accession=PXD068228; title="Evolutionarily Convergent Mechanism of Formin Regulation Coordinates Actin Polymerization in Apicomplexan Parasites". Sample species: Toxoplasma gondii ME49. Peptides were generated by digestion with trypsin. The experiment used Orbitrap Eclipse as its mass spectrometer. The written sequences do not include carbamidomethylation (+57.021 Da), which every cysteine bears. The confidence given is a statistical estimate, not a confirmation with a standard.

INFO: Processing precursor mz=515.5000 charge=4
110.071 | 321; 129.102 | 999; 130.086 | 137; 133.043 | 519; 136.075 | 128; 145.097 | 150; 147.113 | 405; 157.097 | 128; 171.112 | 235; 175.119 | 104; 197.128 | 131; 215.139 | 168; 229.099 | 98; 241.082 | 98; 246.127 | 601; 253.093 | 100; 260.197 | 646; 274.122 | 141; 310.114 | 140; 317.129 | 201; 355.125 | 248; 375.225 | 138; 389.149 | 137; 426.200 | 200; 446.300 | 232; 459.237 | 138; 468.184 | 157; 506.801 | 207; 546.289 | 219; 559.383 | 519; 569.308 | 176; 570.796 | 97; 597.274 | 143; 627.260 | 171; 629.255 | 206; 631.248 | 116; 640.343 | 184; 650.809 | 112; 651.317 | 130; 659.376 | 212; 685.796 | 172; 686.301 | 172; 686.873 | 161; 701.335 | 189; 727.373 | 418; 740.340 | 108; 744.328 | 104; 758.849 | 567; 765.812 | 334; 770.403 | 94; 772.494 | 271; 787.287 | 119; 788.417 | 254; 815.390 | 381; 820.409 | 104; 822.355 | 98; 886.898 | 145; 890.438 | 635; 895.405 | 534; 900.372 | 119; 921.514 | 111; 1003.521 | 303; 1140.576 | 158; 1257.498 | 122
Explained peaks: y1+ +K = 147.11, y2+ +I = 260.20, y3+ +D = 375.23, y5+ +GH = 569.31, y6+ +A = 640.34, y7+ +S = 727.37, y8+ +Y = 890.44, y9+ +L = 1003.52, y10+ +H = 1140.58, y10++ = 570.80, y11++ +C = 650.81, y12++ +T = 701.34, y13++ +D = 758.85, y14++ +L = 815.39, y15++ +C = 895.41, y15+++ = 597.27, b2+ +IG = 171.11, y1-H2O+ = 129.10, y1-NH3+ = 130.09, y15-NH3++ = 886.90, internal GV = 157.10, internal CL-CO = 246.13, internal HD = 253.09, internal CL = 274.12, internal GHD = 310.11, internal GVC = 317.13, internal CLD = 389.15, H immonium = 110.07, C(cam) immonium = 133.04, Y immonium = 136.08
Candidates, best first:
  IGVCLDTCHLYSAGHDIK (prob. 99%)
Modifications: only the fixed ones
Elemental formula: C88H139N25O28S2
Theoretical neutral mass: 2057.9663 Da
Error: +2.2 ppm
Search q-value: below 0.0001
Source protein: Endonuclease IV APN (TGME49_288680, S8EZS4)
Precursor neutral mass: 2057.971 Da
Order not fixed by the main ion series: I1-G2, G14-H15